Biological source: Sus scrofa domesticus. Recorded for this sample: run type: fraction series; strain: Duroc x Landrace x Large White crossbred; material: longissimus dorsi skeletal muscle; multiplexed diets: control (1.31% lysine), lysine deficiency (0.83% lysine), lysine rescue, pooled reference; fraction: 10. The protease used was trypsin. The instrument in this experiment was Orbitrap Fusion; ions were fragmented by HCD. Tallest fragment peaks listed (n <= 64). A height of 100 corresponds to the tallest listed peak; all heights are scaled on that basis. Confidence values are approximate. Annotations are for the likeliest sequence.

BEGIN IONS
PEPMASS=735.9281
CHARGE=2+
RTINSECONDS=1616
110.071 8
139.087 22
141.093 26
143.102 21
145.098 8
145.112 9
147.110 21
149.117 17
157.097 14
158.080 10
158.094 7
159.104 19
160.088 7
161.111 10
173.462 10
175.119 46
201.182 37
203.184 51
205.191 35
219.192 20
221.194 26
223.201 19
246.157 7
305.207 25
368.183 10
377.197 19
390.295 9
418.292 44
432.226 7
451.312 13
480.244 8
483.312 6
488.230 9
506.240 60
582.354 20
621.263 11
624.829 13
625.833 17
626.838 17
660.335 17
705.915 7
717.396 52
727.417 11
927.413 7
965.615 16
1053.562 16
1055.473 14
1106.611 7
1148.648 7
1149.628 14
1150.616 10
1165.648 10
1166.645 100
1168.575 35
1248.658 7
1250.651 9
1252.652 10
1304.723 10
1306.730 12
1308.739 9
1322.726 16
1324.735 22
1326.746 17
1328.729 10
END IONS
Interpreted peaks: y4 (506.240) | y1 (175.119) | b1 (418.292) | y3 (377.197) | b3 (965.615) | y6 (1053.562) | y5 (621.263) | precursor-NH3(2+) (727.417) | a1 (390.295) | y4-H2O (488.230) | y2 (246.157) | y1-NH3 (158.094)
Potential peptides:
1) [iTRAQ8plex]-LK[iTRAQ8plex]DEMAR (0.99)
Theoretical neutral mass: 1469.8486 Da
Bonds covered: 6 of 6
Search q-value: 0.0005
Neutral mass: 1469.842 Da
Peptide ends: one end was not made by the enzyme
Order taken from the database: none